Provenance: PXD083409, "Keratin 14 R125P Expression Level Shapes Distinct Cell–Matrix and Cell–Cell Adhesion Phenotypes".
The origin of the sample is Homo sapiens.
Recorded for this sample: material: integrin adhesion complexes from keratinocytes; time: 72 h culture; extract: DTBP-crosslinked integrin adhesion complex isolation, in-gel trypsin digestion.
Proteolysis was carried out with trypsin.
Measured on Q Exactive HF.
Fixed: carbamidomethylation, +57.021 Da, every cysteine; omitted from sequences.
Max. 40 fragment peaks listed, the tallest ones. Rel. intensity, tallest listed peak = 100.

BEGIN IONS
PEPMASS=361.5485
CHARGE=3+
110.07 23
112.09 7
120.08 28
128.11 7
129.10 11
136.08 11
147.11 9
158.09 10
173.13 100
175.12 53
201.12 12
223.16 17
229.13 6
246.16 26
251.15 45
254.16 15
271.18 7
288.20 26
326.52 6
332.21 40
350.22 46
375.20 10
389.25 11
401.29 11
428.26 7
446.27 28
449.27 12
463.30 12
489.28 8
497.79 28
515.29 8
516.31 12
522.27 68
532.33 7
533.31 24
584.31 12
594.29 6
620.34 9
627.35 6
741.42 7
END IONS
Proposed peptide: HLVLSSGTLR [near certain]
Modified residues: none
Elemental formula: C47H83N15O14
Calculated monoisotopic mass: 1081.6244 Da
Precursor error: -0.7 ppm
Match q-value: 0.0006
Measured neutral mass: 1081.624 Da
Order not shown by the fragments: H1-L2
Fragment assignments: imm. H = 110.07; imm. R-NH3 = 112.09; y1-NH3 = 158.09; int LS-CO = 173.13; y1 = 175.12; int LS = 201.12; a2 = 223.16; b2 = 251.15; y2-NH3 = 271.18; y2 = 288.20; b3-H2O = 332.21; b3 = 350.22; y3 = 389.25; y4-H2O = 428.26; y4 = 446.27; b4 = 463.30; y5-H2O = 515.29; b5-H2O = 532.33; y5 = 533.31; y6 = 620.34